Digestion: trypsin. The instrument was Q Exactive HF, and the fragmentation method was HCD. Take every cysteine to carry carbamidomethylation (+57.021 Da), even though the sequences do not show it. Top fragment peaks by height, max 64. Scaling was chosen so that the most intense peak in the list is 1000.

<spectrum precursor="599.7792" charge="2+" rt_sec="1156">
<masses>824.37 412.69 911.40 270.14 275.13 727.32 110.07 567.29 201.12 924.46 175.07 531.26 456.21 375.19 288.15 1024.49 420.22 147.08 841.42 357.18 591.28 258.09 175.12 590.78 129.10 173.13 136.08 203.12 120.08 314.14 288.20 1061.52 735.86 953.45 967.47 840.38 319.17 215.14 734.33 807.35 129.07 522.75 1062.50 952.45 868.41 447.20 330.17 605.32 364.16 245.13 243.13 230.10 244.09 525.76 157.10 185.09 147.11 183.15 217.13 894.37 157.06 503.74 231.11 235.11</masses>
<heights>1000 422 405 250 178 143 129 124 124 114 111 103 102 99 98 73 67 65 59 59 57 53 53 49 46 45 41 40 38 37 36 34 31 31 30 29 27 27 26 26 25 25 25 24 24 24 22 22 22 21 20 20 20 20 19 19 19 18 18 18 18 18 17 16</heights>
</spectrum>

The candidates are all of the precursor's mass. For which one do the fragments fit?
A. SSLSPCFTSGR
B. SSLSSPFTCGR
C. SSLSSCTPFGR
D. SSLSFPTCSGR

A: SSLSPCFTSGR. Series b and y, matched ions: 14 for A, 9 for B, 9 for C and 10 for D.

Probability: 0.99
Assigned peaks:
824.37,y7
412.69,y7(2+)
911.40,y8
270.14,b3-18
727.32,y6
567.29,y5
201.12,SL internal
175.07,b2
456.21,y8(2+)
375.19,b4
288.15,b3
1024.49,y9
420.22,y4
147.08,a2
357.18,b4-18
591.28,precursor-18(2+) M+1
258.09,PC internal
175.12,y1
590.78,precursor-18(2+)
173.13,SL-28 internal
120.08,immonium F
319.17,y3
807.35,y7-17
447.20,y8-18(2+)
364.16,y6(2+)
230.10,PC-28 internal
157.10,SP-28 internal
185.09,SP internal
157.06,b2-18
503.74,y9-18(2+)